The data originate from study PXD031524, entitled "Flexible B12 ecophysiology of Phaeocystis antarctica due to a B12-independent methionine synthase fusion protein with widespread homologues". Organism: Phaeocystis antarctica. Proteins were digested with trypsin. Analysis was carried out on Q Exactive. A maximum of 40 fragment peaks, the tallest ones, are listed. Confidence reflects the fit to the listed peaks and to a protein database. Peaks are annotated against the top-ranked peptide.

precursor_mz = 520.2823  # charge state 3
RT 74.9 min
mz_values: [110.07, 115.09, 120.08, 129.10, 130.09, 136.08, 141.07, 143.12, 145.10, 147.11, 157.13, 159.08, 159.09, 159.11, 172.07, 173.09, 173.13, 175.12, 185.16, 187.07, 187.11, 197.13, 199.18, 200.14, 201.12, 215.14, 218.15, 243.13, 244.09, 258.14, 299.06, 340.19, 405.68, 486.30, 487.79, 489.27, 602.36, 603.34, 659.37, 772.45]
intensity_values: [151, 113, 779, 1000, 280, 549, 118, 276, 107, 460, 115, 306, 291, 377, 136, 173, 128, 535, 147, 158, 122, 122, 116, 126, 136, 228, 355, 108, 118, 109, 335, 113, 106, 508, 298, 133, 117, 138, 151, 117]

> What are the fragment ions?
y1 +K	147.11
y2 +A	218.15
y3^2+ +V	159.11
y6 +DQV	659.37
y7 +L	772.45
b2 +SV	187.11
b3 +A	258.14
y1-18	129.10
y1-17	130.09
y2-18	200.14
y2-17	201.12

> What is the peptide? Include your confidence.
* SVAETDAILDQVVAK - secure

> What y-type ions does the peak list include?
y1, y2, y3, y6 and y7.